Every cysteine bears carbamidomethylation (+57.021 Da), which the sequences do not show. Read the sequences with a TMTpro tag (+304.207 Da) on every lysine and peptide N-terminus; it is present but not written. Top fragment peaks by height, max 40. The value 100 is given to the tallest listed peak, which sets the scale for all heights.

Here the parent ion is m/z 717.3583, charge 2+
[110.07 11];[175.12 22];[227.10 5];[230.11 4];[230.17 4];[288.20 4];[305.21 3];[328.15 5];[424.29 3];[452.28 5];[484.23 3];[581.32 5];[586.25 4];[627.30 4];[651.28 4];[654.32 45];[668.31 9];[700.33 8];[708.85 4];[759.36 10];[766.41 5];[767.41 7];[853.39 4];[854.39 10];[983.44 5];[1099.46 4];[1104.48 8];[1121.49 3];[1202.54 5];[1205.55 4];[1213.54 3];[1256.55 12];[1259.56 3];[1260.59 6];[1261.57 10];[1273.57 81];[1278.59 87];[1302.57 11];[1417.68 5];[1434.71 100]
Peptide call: FEGQPSHGDR 99%
Chemical formula: C55[13C]7H93N17[15N]2O20
Monoisotopic mass: 1432.7020 Da
Mass error: +0.0 ppm
Intensity explained: 14%
Backbone bonds with an ion: 5 of 9
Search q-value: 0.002
Protein: Xin actin-binding repeat-containing protein 1-like (LOC103065898, A0A9F5MTW9)
Location: 156-165
Measured neutral mass: 1432.702 Da
Stretches of unproven order: G3-Q4, P5-S6, H7-D9
Identified fragments: {"175.12": "y1", "110.07": "imm. H", "668.31": "y6", "766.41": "b4", "452.28": "b1", "581.32": "b2", "853.39": "y8", "651.28": "y6-NH3", "305.21": "whole tag", "484.23": "y4", "424.29": "a1"}

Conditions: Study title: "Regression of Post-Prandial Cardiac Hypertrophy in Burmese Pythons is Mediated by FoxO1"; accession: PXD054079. Sample source (organism): Python bivittatus. Sample details: material: heart ventricle tissue; mixed: pooled feeding timepoints (TMT multiplex). The protease here was trypsin. These spectra were measured on Q Exactive HF-X. Note that fragments of known charge are reported as if singly charged.